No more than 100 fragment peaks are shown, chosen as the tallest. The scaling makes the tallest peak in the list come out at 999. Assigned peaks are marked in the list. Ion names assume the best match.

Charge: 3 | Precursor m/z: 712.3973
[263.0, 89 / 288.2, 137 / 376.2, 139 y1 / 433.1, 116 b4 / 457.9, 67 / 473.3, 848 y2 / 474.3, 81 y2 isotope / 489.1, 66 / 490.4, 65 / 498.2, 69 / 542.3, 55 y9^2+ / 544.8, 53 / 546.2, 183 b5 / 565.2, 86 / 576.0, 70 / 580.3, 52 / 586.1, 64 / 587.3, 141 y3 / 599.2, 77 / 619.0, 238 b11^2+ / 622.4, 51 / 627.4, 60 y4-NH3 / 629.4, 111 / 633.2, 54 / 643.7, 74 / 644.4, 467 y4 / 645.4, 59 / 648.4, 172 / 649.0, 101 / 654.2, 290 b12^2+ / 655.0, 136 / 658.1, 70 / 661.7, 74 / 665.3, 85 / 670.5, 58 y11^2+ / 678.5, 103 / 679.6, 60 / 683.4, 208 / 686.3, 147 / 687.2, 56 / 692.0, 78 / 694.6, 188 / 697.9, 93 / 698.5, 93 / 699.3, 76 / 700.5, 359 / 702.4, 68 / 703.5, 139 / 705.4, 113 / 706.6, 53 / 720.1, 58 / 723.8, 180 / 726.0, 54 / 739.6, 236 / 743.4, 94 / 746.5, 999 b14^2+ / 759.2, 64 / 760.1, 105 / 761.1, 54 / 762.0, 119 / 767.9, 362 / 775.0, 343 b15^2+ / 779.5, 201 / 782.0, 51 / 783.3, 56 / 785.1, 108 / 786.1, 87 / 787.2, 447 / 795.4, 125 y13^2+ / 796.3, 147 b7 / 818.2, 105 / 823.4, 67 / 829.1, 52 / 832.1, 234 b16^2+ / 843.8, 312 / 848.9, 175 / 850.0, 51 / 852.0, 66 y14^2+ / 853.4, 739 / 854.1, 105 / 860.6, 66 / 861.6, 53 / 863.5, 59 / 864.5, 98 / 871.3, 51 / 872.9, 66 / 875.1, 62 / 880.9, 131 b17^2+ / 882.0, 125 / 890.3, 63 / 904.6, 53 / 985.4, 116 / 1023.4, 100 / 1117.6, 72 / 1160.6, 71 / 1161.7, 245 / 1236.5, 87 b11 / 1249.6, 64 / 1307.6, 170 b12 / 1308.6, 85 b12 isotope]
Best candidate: FGEVISYQQLAALAGNPK(tmt)
Reliability: 0.99
Modified residues: a TMT 6/10/11-plex tag on K18
Formula: C95[13C]4H156N23[15N]O28
Mass error: +3.5 ppm
Protein: Methylated-DNA--protein-cysteine methyltransferase (MGMT, P16455)
Residues whose order the peaks leave open: F1-V4, S6-Y7, L10-A11, L13-A14

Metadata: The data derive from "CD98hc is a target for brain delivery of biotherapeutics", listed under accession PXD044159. The sample originates from Homo sapiens. The study engineers an Fc-based transport vehicle binding CD98hc (SLC3A2) to carry antibodies across the blood-brain barrier, and characterises its kinetics and biodistribution in knock-in mice and cynomolgus monkeys. These runs are TMT-multiplexed proteomics of isolated brain vessels (capillaries), likely used to profile membrane transporter targets such as CD98hc at the blood-brain barrier. The runs are two TMT sets, each split into 8 high-pH fractions. The proteins were cleaved with trypsin. Data were collected with CID fragmentation on Orbitrap Fusion. Fragment m/z values are accurate only to about 0.5.